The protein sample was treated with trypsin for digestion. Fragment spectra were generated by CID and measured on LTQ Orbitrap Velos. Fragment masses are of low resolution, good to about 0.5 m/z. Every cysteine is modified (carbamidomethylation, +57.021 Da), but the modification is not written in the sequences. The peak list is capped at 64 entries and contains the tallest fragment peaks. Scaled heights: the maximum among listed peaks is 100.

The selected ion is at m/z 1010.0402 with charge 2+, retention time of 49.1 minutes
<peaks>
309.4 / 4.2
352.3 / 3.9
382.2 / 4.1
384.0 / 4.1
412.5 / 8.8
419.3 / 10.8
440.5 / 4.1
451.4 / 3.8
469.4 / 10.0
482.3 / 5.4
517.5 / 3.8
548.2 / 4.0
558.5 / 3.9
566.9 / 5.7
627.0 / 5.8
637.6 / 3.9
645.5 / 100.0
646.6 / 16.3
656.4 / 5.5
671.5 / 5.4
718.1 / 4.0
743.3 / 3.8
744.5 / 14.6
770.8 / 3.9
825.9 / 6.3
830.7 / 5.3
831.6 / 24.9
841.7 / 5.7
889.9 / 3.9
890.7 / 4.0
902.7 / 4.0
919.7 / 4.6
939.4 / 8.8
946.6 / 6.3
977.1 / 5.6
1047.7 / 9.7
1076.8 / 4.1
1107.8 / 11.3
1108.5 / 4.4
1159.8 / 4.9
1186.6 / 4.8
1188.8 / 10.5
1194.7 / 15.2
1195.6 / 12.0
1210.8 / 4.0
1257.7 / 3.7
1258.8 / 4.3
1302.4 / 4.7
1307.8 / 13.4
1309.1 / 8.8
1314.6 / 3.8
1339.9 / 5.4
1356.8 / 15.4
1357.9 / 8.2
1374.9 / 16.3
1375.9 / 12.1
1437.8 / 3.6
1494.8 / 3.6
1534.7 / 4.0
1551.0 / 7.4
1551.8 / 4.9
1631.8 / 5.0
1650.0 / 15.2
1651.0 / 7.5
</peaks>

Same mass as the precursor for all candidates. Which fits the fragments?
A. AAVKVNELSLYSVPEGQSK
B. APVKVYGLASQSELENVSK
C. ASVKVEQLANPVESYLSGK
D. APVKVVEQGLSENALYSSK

The peptide is AAVKVNELSLYSVPEGQSK (A).

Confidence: 0.99
Fragment assignments:
m/z 419.3: y4
m/z 645.5: y6 +PE
m/z 744.5: y7 +V
m/z 831.6: y8 +S
m/z 1107.8: y10 +LY
m/z 1194.7: y11 +S
m/z 1307.8: y12 +L
m/z 1551.0: y14 +NE
m/z 1650.0: y15 +V
m/z 939.4: y17^2+ +VK
m/z 469.4: b5
m/z 1188.8: b11
m/z 1374.9: b13 +SV
m/z 352.3: b4-18
m/z 451.4: b5-18
m/z 1258.8: b12-17
m/z 1356.8: b13-18
m/z 646.6: y6 isotope
m/z 1195.6: y11 isotope
m/z 1375.9: b13 isotope
m/z 1551.8: y14 isotope
m/z 1651.0: y15 isotope